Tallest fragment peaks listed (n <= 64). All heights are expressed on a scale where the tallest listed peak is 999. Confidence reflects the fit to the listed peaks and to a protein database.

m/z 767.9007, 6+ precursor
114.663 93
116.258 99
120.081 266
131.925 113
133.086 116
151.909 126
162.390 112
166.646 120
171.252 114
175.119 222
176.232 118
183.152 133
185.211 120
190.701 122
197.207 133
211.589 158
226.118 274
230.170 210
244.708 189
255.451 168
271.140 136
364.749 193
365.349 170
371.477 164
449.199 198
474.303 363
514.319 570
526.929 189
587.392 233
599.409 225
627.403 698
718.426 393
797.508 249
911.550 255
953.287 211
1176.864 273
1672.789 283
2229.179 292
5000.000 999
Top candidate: [TMT6plex]-INGLLGNIDANTGDPQVGWDTDQFLVDIQEATMIMLSVIR
Match confidence: 60%
Could also be: anything else (40%)
What each peak is: {"120.081": "imm F", "175.119": "y1", "230.170": "intact tag", "474.303": "y4", "514.319": "b3", "587.392": "y5", "599.409": "a4", "627.403": "b4", "718.426": "y6", "797.508": "b6", "911.550": "b7"}

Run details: The sample analysed here came from Lathyrus oleraceus subsp. oleraceus. Experimental condition: material: seed protein isolate. Protease used: trypsin. Acquisition was done on Q Exactive.